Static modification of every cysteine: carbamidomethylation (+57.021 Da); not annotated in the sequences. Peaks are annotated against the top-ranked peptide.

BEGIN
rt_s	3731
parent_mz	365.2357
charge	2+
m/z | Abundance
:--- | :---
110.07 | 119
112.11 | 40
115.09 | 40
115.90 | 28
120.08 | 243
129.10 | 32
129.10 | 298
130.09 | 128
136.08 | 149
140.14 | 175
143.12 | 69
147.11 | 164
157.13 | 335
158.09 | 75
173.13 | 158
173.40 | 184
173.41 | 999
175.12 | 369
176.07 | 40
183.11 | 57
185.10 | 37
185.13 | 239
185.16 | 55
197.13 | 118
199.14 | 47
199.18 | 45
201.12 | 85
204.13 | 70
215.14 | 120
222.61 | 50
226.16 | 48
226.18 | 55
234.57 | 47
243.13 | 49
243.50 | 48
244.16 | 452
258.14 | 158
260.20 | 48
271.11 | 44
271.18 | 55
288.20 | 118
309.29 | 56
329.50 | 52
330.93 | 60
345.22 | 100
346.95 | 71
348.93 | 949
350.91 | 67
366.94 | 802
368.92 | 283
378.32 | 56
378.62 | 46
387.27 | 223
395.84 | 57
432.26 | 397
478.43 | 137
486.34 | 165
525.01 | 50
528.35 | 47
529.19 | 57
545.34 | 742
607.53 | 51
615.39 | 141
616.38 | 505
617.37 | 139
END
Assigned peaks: a2 (157.13), y1-17 (158.09), y1 (175.12), b2 (185.13), int LSG (258.14), y2-17 (271.18), y2 (288.20), y3 (345.22), y4 (432.26), y5 (545.34), y6 (616.38)
ID: LALSGLR, probability 50% or LAISGLR, probability 50%
Leucine and isoleucine cannot be told apart here.

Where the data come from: The sample under study is from Homo sapiens. The protease used was trypsin. Data were collected with HCD fragmentation on Orbitrap Fusion.